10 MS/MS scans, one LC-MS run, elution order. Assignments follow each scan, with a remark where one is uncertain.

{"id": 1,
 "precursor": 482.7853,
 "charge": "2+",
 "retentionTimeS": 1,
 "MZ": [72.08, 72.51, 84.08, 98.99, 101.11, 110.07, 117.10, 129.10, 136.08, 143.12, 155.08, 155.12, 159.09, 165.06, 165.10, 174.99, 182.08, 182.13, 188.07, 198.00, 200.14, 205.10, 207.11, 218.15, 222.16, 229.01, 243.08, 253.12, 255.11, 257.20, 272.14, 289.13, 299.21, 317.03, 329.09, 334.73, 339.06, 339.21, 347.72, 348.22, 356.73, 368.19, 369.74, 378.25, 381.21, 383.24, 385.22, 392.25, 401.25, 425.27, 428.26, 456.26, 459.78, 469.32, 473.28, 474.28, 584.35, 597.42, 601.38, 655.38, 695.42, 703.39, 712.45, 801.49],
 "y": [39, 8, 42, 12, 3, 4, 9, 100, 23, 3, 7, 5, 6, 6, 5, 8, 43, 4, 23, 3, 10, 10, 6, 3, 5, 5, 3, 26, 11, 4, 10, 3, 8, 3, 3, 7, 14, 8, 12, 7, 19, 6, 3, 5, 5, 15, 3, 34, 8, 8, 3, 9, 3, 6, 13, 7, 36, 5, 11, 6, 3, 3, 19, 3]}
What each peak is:
182.08 → y1
84.08 → imm. K-NH3
584.35 → b5
392.25 → b7++
253.12 → y2
136.08 → imm. Y
712.45 → b6
356.73 → b6++
383.24 → b7-H2O++
347.72 → b6-H2O++
255.11 → b2-NH3
272.14 → b2
456.26 → b4
425.27 → y7++
474.28 → precursor-NH3++
469.32 → internal RIAK
368.19 → b3-NH3
381.21 → y3
101.11 → imm. K
385.22 → b3
695.42 → b6-NH3
428.26 → a4
Plausible peptides: {"DRIAKKAY": "high"}
Mods: none; Chemical formula: C43H73N13O12; Calculated mass: 963.5502 Da; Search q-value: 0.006; Taxon: Nitrospira moscoviensis

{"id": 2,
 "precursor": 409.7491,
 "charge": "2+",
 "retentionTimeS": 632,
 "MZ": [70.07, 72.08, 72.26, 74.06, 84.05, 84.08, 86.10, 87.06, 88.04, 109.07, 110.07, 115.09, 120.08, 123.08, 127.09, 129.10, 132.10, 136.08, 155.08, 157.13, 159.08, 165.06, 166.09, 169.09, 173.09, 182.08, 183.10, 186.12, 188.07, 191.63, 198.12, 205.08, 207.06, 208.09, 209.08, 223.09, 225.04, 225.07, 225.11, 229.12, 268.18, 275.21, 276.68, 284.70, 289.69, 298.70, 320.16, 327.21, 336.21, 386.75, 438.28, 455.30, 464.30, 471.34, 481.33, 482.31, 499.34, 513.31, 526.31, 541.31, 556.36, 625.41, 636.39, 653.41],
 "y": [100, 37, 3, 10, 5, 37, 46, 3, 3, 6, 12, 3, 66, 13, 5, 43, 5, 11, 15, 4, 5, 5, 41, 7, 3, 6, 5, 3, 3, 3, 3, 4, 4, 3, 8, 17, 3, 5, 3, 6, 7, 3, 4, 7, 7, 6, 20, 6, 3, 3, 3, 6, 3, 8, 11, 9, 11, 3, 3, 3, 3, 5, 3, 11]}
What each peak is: nothing assigned
Plausible peptides: not identified

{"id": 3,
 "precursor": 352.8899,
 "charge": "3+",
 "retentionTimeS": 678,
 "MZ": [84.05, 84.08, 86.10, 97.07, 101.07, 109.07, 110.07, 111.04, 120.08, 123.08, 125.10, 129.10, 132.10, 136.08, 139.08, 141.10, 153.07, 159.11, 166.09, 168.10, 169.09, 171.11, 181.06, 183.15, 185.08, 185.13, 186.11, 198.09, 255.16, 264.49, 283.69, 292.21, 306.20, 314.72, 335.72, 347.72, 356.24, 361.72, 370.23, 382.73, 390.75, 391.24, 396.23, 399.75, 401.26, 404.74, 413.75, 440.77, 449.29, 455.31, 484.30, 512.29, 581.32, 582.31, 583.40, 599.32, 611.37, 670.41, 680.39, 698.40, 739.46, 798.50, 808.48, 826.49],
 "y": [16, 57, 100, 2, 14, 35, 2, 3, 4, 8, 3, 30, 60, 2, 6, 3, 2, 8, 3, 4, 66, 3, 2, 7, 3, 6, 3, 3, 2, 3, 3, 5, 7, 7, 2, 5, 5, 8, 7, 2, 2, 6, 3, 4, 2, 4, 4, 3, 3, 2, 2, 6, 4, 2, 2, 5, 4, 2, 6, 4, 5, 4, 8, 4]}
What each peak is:
86.10 → imm. L/I
132.10 → y1
84.08 → imm. K-NH3
84.05 → imm. Q-NH3
101.07 → imm. Q
361.72 → b7-NH3++
808.48 → b8-H2O
306.20 → b6++
370.23 → b7++
739.46 → b7
798.50 → a8
404.74 → b8-H2O++
413.75 → b8++
826.49 → b8
141.10 → b3-H2O++
455.31 → b4
Plausible peptides: {"KVARGVQSVL": "fairly high"}
Mods: none; Chemical formula: C46H85N15O13; Calculated mass: 1055.6451 Da; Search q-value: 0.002; Taxon: Nitrospira moscoviensis

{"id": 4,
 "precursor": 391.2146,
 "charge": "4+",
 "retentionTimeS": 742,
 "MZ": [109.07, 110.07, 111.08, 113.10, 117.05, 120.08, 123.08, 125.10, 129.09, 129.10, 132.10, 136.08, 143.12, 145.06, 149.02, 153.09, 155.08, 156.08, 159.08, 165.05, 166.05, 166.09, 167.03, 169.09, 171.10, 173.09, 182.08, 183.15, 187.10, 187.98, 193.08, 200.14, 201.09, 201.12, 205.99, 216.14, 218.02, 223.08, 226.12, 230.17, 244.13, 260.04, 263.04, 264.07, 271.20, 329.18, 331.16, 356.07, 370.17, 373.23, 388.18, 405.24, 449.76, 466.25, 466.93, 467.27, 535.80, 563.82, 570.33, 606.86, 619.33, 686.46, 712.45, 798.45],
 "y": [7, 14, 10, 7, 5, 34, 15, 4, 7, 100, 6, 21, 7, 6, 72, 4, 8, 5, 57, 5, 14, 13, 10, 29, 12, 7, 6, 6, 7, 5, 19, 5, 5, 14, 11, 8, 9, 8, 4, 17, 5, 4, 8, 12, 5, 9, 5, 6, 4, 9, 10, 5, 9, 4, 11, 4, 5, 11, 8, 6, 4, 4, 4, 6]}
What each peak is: nothing assigned
Plausible peptides: not identified

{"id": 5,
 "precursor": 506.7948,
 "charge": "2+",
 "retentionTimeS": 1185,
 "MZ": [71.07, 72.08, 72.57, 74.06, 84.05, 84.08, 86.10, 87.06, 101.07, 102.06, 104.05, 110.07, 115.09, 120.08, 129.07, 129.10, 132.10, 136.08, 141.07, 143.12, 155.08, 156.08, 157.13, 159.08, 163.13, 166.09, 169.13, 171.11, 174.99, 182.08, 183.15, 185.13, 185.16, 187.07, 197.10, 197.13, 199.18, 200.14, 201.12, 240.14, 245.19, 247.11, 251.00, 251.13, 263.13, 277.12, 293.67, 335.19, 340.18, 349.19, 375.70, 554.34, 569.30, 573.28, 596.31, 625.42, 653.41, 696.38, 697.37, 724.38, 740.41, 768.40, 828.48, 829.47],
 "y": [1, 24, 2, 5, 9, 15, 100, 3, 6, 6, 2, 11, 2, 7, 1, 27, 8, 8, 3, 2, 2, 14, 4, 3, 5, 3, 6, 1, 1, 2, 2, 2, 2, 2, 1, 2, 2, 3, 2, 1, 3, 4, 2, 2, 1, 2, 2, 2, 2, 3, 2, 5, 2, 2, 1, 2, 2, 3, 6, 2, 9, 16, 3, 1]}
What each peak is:
86.10 → imm. L/I
72.08 → imm. V
768.40 → b7
84.05 → imm. Q-NH3
740.41 → a7
132.10 → y1
697.37 → b6
101.07 → imm. Q
74.06 → a1
157.13 → internal AI-CO
349.19 → b6++
245.19 → y2
569.30 → b5
340.18 → b6-H2O++
185.13 → internal AI
375.70 → b7-H2O++
596.31 → internal PRDVQ
171.11 → a2
Plausible peptides: {"TPRDVQAIL": "low"}

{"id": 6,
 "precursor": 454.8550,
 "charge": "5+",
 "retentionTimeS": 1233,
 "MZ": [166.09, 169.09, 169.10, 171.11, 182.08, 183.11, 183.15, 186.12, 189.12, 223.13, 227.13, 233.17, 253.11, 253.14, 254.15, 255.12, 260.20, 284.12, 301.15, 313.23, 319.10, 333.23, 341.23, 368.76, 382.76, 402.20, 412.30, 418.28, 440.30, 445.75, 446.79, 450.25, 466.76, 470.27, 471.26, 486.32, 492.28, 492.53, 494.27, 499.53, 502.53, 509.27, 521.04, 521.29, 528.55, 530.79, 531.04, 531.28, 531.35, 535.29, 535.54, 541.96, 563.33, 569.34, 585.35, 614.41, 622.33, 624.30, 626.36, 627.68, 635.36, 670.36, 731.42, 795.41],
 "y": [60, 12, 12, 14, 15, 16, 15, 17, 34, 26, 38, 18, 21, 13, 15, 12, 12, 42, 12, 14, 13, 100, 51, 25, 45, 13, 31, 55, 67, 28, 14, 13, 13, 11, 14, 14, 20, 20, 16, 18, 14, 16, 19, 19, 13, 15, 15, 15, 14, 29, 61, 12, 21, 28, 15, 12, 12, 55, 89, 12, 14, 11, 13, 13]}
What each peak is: nothing assigned
Plausible peptides: no peptide assigned

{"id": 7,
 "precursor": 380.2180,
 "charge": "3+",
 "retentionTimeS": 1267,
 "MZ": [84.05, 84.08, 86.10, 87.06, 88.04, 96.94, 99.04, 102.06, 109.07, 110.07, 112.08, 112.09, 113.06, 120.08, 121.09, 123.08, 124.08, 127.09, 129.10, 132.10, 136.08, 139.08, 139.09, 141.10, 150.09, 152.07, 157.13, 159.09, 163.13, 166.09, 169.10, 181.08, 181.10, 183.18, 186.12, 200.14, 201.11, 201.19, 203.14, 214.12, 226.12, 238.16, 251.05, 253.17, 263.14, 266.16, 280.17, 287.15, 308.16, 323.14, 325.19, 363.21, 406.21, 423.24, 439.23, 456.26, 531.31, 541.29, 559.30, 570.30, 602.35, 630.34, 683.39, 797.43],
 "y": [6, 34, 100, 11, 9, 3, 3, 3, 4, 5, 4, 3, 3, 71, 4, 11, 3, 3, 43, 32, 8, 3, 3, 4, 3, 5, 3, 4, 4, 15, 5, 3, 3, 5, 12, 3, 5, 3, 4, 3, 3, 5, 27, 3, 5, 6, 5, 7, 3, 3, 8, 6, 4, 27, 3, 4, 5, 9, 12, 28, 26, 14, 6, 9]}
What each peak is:
86.10 → imm. L/I
120.08 → imm. F
84.08 → imm. K-NH3
570.30 → y4
423.24 → y3
166.09 → y1
186.12 → a2
87.06 → a1
797.43 → y6
325.19 → b3-NH3
683.39 → y5
531.31 → internal NIFR
456.26 → b4
406.21 → y3-NH3
214.12 → b2
112.09 → imm. R-NH3
439.23 → b4-NH3
Plausible peptides: {"NVKNIFRTF": "high"}
Mods: none; Chemical formula: C53H83N15O13; Calculated mass: 1137.6295 Da; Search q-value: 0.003; Taxon: Nitrospira moscoviensis

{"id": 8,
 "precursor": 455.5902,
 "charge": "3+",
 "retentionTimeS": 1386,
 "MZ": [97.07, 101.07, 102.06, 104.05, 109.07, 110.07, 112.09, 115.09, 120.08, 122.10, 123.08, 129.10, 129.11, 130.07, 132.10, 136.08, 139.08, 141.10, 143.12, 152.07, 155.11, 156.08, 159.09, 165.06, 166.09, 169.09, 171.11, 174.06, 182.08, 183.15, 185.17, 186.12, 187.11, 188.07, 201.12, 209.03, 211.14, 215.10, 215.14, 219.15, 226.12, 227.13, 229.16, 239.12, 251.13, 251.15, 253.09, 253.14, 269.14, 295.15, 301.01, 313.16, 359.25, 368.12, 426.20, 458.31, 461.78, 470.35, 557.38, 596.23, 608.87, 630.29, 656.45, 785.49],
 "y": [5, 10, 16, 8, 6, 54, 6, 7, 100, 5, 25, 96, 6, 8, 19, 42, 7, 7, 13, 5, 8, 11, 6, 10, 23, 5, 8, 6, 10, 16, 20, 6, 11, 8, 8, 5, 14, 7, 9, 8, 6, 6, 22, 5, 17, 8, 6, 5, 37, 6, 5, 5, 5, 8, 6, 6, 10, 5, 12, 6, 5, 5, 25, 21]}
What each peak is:
110.07 → imm. H
656.45 → y6
785.49 → y7
185.17 → a2
132.10 → y1
102.06 → imm. E
557.38 → y5
461.78 → y8++
171.11 → y2-H2O
112.09 → imm. R-NH3
458.31 → y4
129.11 → imm. R
Plausible peptides: {"IVDDHEVVRIGL": "high"}
Mods: none; Chemical formula: C60H101N17O19; Calculated mass: 1363.7460 Da; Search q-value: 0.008; Taxon: Nitrospira moscoviensis

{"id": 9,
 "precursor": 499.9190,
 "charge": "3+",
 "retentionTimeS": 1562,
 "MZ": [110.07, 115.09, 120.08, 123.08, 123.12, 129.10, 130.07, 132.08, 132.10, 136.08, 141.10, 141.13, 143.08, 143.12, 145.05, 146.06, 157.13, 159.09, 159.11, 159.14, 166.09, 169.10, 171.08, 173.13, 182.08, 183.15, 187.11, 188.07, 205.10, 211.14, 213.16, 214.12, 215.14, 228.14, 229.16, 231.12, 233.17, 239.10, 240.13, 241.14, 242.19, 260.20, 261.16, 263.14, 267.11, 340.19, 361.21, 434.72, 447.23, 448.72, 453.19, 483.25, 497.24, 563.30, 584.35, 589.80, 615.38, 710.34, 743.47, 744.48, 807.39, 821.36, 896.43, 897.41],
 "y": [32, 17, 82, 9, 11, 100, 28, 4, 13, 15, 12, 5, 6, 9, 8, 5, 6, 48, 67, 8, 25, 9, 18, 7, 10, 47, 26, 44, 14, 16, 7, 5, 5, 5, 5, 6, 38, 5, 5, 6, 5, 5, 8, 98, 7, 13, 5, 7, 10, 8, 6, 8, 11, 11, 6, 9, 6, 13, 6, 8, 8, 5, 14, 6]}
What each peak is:
263.14 → y2
120.08 → imm. F
159.11 → a2
159.09 → imm. W
183.15 → internal PI-CO
110.07 → imm. H
187.11 → b2
166.09 → y1
211.14 → internal PI
896.43 → b7
340.19 → internal PIE
497.24 → b8++
563.30 → b5-H2O
169.10 → b2-H2O
448.72 → b7++
267.11 → internal HE
453.19 → internal HEW
Plausible peptides: {"SVEKHEWPIEPF": "high"}
Mods: none; Chemical formula: C71H100N16O20; Calculated mass: 1496.7300 Da; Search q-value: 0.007; Taxon: Nitrospira moscoviensis

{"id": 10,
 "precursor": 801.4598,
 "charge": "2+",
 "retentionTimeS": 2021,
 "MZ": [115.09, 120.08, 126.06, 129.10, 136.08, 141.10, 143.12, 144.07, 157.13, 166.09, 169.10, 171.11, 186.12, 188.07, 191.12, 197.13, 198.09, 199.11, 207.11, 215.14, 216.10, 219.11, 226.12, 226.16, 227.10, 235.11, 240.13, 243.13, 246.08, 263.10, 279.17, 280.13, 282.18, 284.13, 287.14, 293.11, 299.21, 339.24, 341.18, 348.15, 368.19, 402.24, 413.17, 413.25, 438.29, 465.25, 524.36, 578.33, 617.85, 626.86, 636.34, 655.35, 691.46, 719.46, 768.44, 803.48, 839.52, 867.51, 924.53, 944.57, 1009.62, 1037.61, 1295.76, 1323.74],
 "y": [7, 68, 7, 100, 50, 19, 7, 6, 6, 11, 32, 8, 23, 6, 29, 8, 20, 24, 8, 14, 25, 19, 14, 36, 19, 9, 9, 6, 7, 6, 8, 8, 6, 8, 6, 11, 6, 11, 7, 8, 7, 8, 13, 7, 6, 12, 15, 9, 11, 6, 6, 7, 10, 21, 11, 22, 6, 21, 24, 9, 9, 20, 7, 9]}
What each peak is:
120.08 → imm. F
924.53 → b9
186.12 → a2
867.51 → b8
1037.61 → b10
166.09 → y1
617.85 → b12-H2O++
768.44 → b7
1009.62 → a10
1323.74 → b13
279.17 → y2
655.35 → b6
626.86 → b12++
287.14 → internal NTA
Plausible peptides: {"VNVRGELVGINTAIF": "high"}
Mods: none; Chemical formula: C72H120N20O21; Calculated mass: 1600.8937 Da; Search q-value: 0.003; Taxon: Nitrospira moscoviensis

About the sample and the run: Sample source (organism): Nitrospira moscoviensis. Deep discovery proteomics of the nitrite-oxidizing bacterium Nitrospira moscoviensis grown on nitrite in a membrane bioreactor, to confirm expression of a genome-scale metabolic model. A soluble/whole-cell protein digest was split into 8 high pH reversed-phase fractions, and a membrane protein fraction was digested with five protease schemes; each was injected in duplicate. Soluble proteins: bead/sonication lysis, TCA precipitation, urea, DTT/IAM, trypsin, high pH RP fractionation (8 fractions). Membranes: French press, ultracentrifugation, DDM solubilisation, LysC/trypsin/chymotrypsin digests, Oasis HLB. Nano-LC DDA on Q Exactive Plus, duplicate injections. Conditions of this sample: strain: M-1; genome: NZ_CP011801.1; material: cells; medium: NOB mineral salts medium with nitrite; setting: membrane bioreactor, steady state; extract: membrane protein fraction (DDM solubilised). Peptides were produced with chymotrypsin as the protease.